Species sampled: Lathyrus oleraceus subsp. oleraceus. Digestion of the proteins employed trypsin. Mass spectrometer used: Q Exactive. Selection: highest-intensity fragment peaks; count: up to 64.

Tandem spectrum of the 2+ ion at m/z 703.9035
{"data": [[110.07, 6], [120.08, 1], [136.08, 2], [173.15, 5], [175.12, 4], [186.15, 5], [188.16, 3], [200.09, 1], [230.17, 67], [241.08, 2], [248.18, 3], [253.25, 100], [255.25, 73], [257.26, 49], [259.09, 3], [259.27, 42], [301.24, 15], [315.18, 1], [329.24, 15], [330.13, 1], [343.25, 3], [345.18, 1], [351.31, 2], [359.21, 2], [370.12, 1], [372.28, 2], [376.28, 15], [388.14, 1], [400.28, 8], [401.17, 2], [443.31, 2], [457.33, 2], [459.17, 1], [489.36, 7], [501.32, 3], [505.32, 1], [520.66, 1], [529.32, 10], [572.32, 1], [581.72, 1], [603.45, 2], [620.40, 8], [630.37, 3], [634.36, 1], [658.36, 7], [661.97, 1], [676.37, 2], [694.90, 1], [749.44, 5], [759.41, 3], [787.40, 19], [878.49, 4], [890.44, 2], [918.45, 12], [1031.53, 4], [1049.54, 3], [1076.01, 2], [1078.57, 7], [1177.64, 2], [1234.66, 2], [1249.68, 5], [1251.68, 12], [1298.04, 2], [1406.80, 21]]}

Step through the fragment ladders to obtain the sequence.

Precursor (2+) at m/z 703.9035: neutral mass 1405.792 Da.

With water plus a proton (19.018) as the starting point, the y ladder from the C-terminus reads:
y1 376.28: +357.26 = K(+229.16)
y2 489.36: +113.08 = L/I
y3 620.40: +131.04 = M
y4 749.44: +129.04 = E
y5 878.49: +129.05 = E
y7 1078.57: +200.08 = possibly A + E, or C + P
From the last y ion to the whole peptide (MH+): 328.23 = V with the terminal +229.16

b-ion ladder, read starting at the N-terminus, from a single proton (1.007):
b1 329.24: +328.23 = V with the terminal +229.16
b2 400.28: +71.04 = A
b3 529.32: +129.04 = E
b4 658.36: +129.04 = E
b5 787.40: +129.04 = E
b6 918.45: +131.05 = M
b7 1031.53: +113.08 = L/I
From the last b ion to the whole peptide (MH+ - H2O): 357.26 = K(+229.16)

For the matched peptide, [+229.1629]-VAEEEMLK[+229.1629], the calculated mass is 1405.789 Da. These steps cannot tell L from I.

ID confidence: 0.99
Fragment assignments:
230.17: whole tag
301.24: a1
329.24: b1
330.13: int. AEE
370.12: int. EEE-H2O
372.28: a2
376.28: y1
388.14: int. EEE
400.28: b2
459.17: int. AEEE
489.36: y2
501.32: a3
529.32: b3
620.40: y3
630.37: a4
658.36: b4
694.90: precursor-H2O^2
749.44: y4
759.41: a5
787.40: b5
878.49: y5
890.44: a6
918.45: b6
1031.53: b7
1078.57: y7
1406.80: precursor